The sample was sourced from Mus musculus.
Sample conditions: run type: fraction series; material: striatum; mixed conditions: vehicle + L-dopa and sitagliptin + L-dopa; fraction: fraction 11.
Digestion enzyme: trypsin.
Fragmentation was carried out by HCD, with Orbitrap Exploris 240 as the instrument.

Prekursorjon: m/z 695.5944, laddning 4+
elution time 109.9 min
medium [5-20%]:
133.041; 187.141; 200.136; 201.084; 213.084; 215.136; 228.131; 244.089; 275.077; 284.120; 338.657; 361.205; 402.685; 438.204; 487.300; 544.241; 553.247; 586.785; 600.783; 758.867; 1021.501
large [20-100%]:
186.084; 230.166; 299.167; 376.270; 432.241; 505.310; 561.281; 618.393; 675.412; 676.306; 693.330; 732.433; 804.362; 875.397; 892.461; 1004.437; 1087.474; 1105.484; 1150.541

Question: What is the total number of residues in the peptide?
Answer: Number of residues: 21.

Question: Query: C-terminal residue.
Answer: Lysine, written K.

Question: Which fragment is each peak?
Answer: 376.270 = y1 +K(+229.16); 505.310 = y2 +E; 618.393 = y3 +L; 675.412 = y4 +G; 732.433 = y5 +G; 892.461 = y6 +C(+57.02); 1021.501 = y7 +E; 1150.541 = y8 +E; 361.205 = b1 +(+229.16)-M; 432.241 = b2 +A; 561.281 = b3 +E; 676.306 = b4 +D; 804.362 = b5 +Q; 875.397 = b6 +A; 1004.437 = b7 +E; 1105.484 = b8 +T; 487.300 = y2-H2O; 1087.474 = b8-H2O; 186.084 = internal-AN; 187.141 = internal-TI-CO; 200.136 = internal-NL-CO; 201.084 = internal-AE; 215.136 = internal-TI; 228.131 = internal-NL; 244.089 = internal-DQ; 275.077 = internal-C(+57.02)GG; 299.167 = internal-IAN; 133.041 = imm(C(cam)); 230.166 = cleaved tag

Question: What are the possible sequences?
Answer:
* (+229.16)-MAEDQAETIANLIEEC(+57.02)GGLEK(+229.16) - almost certain